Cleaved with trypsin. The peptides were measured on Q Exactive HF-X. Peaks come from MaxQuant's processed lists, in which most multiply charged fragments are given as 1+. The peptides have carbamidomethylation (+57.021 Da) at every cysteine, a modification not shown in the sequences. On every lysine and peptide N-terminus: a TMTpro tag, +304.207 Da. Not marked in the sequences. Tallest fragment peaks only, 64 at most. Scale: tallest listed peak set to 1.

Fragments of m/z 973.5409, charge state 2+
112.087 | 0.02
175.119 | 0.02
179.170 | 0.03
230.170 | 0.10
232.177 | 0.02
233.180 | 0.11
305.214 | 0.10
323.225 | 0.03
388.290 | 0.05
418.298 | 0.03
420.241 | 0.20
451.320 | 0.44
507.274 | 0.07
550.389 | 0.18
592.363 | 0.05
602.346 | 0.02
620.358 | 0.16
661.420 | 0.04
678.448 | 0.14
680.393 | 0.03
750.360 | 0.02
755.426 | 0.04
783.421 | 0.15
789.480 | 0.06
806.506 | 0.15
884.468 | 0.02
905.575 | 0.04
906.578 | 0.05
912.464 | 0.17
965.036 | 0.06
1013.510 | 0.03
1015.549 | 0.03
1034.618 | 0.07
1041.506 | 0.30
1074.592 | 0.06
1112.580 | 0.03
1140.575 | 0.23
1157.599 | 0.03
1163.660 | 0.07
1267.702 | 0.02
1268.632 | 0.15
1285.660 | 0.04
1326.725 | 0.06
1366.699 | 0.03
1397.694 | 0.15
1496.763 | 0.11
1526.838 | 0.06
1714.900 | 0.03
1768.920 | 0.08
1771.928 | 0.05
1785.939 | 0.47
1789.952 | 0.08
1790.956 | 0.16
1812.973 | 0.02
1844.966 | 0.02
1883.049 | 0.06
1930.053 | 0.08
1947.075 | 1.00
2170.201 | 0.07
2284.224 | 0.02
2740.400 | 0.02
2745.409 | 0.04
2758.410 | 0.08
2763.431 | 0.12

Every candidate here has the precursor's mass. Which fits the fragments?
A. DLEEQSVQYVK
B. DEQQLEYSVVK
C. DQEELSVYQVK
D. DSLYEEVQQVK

Option D: DSLYEEVQQVK.

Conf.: high
Explained peaks: whole tag (305.214); b(1) (420.241); y(1) (451.320); b(2) (507.274); y(2) (550.389); a(3) (592.363); b(3)-H2O (602.346); b(3) (620.358); y(3)-NH3 (661.420); y(3) (678.448); a(4) (755.426); b(4) (783.421); y(4)-NH3 (789.480); y(4) (806.506); a(5) (884.468); y(5) (905.575); b(5) (912.464); prec-NH3++ (965.036); a(6) (1013.510); y(6) (1034.618); b(6) (1041.506); a(7) (1112.580); b(7) (1140.575); y(7) (1163.660); b(8) (1268.632); y(8) (1326.725); y(10) (1526.838)